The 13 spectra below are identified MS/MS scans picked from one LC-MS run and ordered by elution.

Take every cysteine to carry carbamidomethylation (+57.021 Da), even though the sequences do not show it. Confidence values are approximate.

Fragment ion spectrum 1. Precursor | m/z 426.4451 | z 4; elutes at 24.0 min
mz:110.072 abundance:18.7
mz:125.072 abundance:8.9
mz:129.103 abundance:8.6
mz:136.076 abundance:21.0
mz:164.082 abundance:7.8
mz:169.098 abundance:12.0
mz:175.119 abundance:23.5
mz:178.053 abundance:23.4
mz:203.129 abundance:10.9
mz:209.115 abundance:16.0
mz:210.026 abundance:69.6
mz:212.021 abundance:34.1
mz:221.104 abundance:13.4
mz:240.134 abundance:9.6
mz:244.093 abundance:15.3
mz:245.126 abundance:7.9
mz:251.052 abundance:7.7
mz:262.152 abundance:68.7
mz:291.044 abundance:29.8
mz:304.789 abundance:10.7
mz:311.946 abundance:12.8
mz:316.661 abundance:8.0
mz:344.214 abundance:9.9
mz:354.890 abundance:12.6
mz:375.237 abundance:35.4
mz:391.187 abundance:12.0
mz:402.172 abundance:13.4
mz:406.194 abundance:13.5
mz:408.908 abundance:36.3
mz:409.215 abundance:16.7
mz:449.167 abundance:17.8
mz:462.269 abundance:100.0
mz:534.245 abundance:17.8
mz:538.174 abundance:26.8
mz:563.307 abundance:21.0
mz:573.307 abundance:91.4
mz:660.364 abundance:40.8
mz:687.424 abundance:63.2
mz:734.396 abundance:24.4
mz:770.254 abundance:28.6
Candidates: {"QHCEYSHTPTSLSR": "90%"}
Organism: Chlamydomonas reinhardtii
Neutral mass: 1701.751 Da
Peak assignments: 110.072 (H immonium), 136.076 (Y immonium), 175.119 (y1), 245.126 (y2-NH3), 262.152 (y2), 375.237 (y3), 462.269 (y4), 538.174 (b4-NH3), 660.364 (y6)

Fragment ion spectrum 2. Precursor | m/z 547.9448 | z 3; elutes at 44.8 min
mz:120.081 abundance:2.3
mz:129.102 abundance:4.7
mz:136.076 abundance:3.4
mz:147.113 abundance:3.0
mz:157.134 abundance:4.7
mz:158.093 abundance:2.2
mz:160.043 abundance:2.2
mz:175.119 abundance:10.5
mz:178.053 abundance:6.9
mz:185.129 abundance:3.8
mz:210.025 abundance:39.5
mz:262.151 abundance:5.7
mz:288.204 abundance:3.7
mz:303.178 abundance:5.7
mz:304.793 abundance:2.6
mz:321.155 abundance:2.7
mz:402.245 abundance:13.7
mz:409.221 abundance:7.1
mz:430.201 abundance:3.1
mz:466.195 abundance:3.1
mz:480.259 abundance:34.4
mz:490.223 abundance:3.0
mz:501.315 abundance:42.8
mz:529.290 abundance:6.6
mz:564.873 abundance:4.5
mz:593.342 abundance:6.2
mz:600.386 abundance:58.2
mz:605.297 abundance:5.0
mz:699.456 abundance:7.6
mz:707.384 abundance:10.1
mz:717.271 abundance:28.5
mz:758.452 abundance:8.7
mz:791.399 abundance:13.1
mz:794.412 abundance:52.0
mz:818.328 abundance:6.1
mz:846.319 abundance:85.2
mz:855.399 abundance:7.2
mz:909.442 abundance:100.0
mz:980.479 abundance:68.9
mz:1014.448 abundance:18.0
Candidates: {"NDRDTDEPVVVVAGR": "99%"}
Organism: Chlamydomonas reinhardtii
Neutral mass: 1640.813 Da
Peak assignments: 158.093 (y1-NH3), 175.119 (y1), 303.178 (y3), 402.245 (y4), 501.315 (y5), 600.386 (y6), 699.456 (y7), 717.271 (b6), 818.328 (a7), 846.319 (b7)

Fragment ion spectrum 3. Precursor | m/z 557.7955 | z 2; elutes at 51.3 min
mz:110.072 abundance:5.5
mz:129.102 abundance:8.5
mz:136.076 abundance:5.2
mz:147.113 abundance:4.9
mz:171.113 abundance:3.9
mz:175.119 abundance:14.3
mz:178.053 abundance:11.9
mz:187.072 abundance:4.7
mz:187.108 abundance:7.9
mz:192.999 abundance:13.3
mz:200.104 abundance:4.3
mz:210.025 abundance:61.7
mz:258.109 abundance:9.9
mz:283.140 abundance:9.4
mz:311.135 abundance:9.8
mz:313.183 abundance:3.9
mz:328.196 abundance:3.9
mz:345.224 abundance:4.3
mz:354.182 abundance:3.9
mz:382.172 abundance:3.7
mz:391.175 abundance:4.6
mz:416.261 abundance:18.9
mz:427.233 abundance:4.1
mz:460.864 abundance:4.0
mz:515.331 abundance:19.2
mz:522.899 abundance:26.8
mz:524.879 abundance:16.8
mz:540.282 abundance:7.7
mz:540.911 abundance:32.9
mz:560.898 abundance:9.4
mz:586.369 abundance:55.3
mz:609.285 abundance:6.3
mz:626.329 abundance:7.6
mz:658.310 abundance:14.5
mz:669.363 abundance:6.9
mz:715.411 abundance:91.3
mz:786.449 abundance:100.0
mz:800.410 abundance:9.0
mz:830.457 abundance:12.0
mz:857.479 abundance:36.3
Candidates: {"EGAAAEAVAGLR": "99%"}
Organism: Chlamydomonas reinhardtii
Neutral mass: 1113.576 Da
Peak assignments: 171.113 (internal-AV), 175.119 (y1), 187.072 (b2), 200.104 (internal-GAA), 258.109 (b3), 311.135 (b4-H2O), 328.196 (y3-NH3), 345.224 (y3), 382.172 (b5-H2O), 416.261 (y4), 515.331 (y5), 586.369 (y6), 715.411 (y7), 786.449 (y8), 857.479 (y9)

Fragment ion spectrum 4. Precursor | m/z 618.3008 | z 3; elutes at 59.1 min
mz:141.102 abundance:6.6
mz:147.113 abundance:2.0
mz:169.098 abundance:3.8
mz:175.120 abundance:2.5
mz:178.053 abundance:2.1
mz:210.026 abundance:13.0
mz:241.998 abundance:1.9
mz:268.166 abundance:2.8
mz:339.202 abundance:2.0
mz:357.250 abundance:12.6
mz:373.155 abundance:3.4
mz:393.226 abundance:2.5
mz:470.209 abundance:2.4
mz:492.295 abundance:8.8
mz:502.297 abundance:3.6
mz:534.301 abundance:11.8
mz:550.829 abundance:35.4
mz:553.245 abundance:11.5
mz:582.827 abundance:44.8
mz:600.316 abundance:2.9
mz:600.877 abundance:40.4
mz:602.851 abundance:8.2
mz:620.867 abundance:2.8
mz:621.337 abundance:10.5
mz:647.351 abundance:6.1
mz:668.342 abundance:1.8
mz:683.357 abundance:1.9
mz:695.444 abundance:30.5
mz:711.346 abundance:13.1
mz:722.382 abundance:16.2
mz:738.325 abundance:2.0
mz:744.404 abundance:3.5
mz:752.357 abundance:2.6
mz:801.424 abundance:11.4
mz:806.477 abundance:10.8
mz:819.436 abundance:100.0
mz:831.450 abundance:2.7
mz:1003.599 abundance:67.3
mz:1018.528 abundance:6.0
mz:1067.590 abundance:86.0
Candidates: {"ATLSQQGNSM(ox)PTEVFAR": "90%"}
Organism: Chlamydomonas reinhardtii
Neutral mass: 1851.881 Da
Peak assignments: 175.120 (y1), 268.166 (b3-H2O), 393.226 (y3), 492.295 (y4), 621.337 (y5), 668.342 (b7-H2O), 722.382 (y6), 801.424 (y7-H2O), 819.436 (y7)

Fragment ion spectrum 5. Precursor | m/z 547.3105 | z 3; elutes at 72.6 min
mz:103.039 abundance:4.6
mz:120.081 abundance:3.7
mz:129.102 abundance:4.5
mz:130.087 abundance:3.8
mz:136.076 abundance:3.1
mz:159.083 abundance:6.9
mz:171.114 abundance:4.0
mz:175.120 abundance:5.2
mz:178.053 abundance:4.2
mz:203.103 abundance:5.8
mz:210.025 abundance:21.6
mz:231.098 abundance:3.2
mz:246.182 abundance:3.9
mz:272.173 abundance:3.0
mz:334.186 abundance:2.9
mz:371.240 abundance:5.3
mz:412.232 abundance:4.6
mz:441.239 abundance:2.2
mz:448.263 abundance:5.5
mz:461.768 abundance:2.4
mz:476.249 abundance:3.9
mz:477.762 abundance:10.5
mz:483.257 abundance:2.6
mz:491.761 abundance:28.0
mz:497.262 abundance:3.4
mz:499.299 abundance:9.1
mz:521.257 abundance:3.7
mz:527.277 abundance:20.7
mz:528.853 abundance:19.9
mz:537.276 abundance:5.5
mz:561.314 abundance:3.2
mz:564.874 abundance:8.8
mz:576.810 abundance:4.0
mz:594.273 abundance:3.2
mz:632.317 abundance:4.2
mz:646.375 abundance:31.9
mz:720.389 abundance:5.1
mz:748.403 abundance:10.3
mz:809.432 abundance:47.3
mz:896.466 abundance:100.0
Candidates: {"TEITRFPHAVLEVK": "90%"}
Organism: Chlamydomonas reinhardtii
Neutral mass: 1638.910 Da
Peak assignments: 120.081 (F immonium), 129.102 (y1-H2O), 130.087 (y1-NH3), 203.103 (a2), 231.098 (b2), 246.182 (y2), 491.761 (b8²⁺), 527.277 (b9²⁺), 576.810 (b10²⁺), 748.403 (b6)

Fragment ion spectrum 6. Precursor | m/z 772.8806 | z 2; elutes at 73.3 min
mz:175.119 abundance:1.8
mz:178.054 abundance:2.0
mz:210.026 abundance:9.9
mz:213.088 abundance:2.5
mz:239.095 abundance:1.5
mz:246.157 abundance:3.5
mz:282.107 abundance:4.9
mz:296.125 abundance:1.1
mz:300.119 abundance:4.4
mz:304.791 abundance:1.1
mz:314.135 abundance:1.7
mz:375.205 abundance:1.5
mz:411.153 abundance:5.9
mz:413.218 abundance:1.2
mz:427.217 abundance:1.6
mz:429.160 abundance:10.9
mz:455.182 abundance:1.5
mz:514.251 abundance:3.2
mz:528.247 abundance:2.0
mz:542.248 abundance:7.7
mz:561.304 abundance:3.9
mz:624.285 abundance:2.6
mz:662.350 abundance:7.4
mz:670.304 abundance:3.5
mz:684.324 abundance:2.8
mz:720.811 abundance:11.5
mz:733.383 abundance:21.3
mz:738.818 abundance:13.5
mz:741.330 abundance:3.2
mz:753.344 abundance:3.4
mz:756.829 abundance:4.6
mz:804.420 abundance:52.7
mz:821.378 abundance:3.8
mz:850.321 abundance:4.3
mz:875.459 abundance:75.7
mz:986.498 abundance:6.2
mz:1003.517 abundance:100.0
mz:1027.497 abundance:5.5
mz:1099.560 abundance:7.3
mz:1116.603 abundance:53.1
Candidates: {"DPSELQAAATSVEAR": "99%"}
Organism: Chlamydomonas reinhardtii
Neutral mass: 1543.747 Da
Peak assignments: 175.119 (y1), 213.088 (b2), 246.157 (y2), 282.107 (b3-H2O), 296.125 (internal-PSE-H2O), 300.119 (b3), 314.135 (internal-PSE), 375.205 (y3), 411.153 (b4-H2O), 427.217 (internal-PSEL), 429.160 (b4), 514.251 (a5), 542.248 (b5), 561.304 (y5), 662.350 (y6), 670.304 (b6), 733.383 (y7), 804.420 (y8), 875.459 (y9), 986.498 (y10-NH3), 1003.517 (y10), 1099.560 (y11-NH3), 1116.603 (y11)

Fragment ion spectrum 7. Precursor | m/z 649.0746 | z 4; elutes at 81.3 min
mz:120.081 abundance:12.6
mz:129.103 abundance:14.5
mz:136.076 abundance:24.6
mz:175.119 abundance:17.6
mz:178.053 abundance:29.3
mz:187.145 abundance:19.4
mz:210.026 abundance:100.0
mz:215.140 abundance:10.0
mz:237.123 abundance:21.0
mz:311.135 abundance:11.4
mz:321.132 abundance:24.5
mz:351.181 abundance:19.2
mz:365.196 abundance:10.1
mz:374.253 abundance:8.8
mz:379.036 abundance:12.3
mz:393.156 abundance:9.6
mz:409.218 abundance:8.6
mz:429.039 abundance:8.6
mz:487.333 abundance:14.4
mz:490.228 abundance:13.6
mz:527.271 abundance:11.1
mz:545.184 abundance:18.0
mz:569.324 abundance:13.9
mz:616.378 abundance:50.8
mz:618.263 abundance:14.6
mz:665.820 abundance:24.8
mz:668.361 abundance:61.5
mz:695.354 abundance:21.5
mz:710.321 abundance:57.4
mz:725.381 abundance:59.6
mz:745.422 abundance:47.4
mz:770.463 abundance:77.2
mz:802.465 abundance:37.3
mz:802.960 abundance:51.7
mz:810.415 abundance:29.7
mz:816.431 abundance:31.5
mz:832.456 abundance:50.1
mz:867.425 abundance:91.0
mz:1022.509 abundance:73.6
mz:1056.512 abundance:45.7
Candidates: {"QATYTTTRLGIFNM(ox)M(ox)SEELKAR": "90%"}
Organism: Chlamydomonas reinhardtii
Neutral mass: 2592.269 Da
Peak assignments: 120.081 (F immonium), 136.076 (Y immonium), 175.119 (y1), 374.253 (y3), 487.333 (y4), 616.378 (y5), 668.361 (b12-H2O²⁺), 725.381 (b13-H2O²⁺), 745.422 (y6), 832.456 (y7)

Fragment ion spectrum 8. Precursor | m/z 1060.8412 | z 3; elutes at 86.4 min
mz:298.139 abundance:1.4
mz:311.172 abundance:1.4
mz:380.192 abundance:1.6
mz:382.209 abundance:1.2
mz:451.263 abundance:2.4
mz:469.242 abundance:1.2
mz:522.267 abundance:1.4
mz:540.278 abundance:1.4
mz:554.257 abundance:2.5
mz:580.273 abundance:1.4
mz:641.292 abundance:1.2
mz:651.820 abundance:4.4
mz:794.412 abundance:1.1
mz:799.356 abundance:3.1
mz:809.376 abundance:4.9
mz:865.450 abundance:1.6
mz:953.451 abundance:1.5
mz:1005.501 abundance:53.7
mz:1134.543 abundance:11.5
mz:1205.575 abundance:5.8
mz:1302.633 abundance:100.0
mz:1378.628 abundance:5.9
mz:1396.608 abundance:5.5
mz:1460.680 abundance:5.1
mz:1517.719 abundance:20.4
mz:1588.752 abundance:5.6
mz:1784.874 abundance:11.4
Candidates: {"SAPAAAAGDSPGPSTSAPVAGGTPAEPVNEDYLR": "90%"}
Organism: Chlamydomonas reinhardtii
Neutral mass: 3179.502 Da
Peak assignments: 298.139 (internal-PAE), 311.172 (internal-PVN), 380.192 (b5-H2O), 382.209 (internal-PAAAA), 451.263 (y3), 469.242 (b6), 522.267 (b7-H2O), 540.278 (b7), 651.820 (y11²⁺), 799.356 (b10), 809.376 (y6), 1005.501 (y8), 1134.543 (y9), 1205.575 (y10), 1302.633 (y11), 1378.628 (b17-H2O), 1396.608 (b17), 1460.680 (y13), 1517.719 (y14), 1588.752 (y15), 1784.874 (y17)

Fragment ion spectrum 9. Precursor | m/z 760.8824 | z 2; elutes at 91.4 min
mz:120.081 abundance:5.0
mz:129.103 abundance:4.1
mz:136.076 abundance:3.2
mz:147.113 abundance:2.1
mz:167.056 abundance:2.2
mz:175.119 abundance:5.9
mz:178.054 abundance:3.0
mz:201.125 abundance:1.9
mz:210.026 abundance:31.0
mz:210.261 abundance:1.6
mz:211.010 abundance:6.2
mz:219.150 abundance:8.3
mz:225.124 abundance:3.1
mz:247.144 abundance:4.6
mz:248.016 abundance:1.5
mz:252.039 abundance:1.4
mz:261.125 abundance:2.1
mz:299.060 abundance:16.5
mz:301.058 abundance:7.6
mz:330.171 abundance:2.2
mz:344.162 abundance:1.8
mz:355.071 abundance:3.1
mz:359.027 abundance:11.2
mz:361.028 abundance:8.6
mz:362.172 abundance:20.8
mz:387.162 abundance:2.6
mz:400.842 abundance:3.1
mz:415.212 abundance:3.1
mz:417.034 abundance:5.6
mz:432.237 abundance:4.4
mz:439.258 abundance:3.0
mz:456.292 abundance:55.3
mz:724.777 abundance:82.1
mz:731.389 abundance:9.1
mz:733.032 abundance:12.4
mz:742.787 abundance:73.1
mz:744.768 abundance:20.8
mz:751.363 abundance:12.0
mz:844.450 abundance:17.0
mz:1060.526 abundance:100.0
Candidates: {"FVDVSESSVDPLAR": "90%"}
Organism: Chlamydomonas reinhardtii
Neutral mass: 1519.750 Da
Peak assignments: 120.081 (F immonium), 175.119 (y1), 219.150 (a2), 247.144 (b2), 344.162 (b3-H2O), 362.172 (b3), 456.292 (y4), 844.450 (y8), 1060.526 (y10)

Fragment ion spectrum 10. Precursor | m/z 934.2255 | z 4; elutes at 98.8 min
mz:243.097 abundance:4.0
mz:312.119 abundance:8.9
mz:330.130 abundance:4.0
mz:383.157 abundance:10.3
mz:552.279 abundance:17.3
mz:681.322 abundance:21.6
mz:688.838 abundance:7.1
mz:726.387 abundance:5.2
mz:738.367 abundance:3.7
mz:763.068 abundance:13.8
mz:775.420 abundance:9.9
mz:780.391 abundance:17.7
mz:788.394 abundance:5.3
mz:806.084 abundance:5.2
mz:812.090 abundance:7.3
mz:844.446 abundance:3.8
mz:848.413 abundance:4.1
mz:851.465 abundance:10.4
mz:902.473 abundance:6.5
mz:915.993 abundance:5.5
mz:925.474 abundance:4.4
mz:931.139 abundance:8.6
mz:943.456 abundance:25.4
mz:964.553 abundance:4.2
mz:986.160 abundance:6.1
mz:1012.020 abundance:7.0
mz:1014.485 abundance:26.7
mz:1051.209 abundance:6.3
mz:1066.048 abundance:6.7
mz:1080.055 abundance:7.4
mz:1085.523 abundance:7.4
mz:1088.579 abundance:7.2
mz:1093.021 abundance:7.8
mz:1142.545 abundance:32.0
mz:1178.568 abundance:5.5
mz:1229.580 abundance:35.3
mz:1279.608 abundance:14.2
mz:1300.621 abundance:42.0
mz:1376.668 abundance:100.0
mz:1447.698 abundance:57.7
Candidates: {"(ac)-AESAGKPLKHLEFVHTYAHKFASGAAYVEGGYQK": "90%"}
Organism: Chlamydomonas reinhardtii
Neutral mass: 3732.873 Da
Peak assignments: 243.097 (b2), 312.119 (b3-H2O), 330.130 (b3), 383.157 (b4-H2O), 552.279 (y5), 681.322 (y6), 763.068 (b20³⁺), 775.420 (b14²⁺), 780.391 (y7), 788.394 (y15²⁺), 812.090 (b21³⁺), 848.413 (y16-NH3²⁺), 931.139 (b26³⁺), 943.456 (y8), 1014.485 (y9), 1080.055 (b19²⁺), 1085.523 (y10), 1093.021 (y20²⁺), 1142.545 (y11), 1229.580 (y12), 1300.621 (y13), 1447.698 (y14)

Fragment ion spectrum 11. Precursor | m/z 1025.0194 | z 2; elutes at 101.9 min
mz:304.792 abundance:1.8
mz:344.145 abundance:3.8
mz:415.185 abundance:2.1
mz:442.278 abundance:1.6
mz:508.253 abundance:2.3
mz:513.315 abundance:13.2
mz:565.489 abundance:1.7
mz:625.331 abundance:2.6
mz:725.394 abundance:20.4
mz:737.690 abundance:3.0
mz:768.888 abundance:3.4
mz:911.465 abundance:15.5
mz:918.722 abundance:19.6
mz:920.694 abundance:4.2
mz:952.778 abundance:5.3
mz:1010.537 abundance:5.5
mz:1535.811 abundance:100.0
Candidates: {"VDEVAPGAGGSVVWPDAPVAR": "90%"}
Neutral mass: 2048.024 Da
Peak assignments: 344.145 (b3), 415.185 (internal-DEVA), 442.278 (y4), 513.315 (y5), 725.394 (y7), 911.465 (y8), 1010.537 (y9), 1535.811 (y16)

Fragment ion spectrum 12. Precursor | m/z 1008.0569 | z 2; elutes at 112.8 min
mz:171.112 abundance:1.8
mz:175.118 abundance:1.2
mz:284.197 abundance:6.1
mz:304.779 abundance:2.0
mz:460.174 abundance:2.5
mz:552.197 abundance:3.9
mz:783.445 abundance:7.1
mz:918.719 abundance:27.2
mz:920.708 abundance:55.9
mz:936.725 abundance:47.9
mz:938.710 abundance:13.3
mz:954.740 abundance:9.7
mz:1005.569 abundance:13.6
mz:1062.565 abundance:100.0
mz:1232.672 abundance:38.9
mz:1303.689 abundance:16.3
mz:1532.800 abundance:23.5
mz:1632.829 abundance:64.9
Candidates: {"VAIVTGGNAGIGFATAQQLAR": "90%"}
Neutral mass: 2014.099 Da
Peak assignments: 171.112 (b2), 175.118 (y1), 284.197 (b3), 783.445 (b9), 1062.565 (y10), 1232.672 (y12), 1303.689 (y13), 1632.829 (y17)

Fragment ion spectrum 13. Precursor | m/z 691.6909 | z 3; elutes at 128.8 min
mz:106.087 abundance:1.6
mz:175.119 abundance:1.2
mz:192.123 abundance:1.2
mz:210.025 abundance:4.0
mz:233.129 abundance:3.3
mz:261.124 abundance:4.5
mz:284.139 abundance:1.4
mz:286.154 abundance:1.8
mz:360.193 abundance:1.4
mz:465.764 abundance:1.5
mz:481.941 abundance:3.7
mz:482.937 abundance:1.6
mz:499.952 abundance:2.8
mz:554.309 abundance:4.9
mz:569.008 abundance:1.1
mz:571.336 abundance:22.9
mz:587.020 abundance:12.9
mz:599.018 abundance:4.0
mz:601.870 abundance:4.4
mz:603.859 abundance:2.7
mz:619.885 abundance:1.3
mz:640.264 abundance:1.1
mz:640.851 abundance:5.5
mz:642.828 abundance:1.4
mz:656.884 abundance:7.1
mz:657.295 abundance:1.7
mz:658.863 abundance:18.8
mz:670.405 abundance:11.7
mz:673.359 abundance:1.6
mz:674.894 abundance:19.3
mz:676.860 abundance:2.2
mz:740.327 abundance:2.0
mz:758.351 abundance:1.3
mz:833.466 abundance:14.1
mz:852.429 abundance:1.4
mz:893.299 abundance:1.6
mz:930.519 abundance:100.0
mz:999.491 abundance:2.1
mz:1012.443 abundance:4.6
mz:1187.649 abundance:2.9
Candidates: {"VWEQNTQGSIPYVPWLR": "99%"}
Organism: Chlamydomonas reinhardtii
Neutral mass: 2072.051 Da
Peak assignments: 175.119 (y1), 233.129 (internal-PY-CO), 261.124 (internal-PY), 284.139 (internal-PW), 286.154 (b2), 360.193 (internal-PYV), 465.764 (y7²⁺), 554.309 (y4-NH3), 571.336 (y4), 640.264 (b5-NH3), 657.295 (b5), 670.405 (y5), 740.327 (b6-H2O), 758.351 (b6), 833.466 (y6), 930.519 (y7), 1012.443 (b9-H2O), 1187.649 (y10)

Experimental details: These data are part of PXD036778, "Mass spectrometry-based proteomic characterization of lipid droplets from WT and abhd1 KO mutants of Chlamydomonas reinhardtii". The origin of the sample is Chlamydomonas reinhardtii. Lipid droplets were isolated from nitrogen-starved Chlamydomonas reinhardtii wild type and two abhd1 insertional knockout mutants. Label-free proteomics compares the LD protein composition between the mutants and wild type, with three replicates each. Lipid droplets isolated by sucrose gradient flotation from French-press lysed N-starved cells, detergent and salt washed, trypsin digested, nanoLC-MS/MS on Q Exactive HF, label-free. Proteolysis was carried out with trypsin. Mass spectrometer: Q Exactive HF.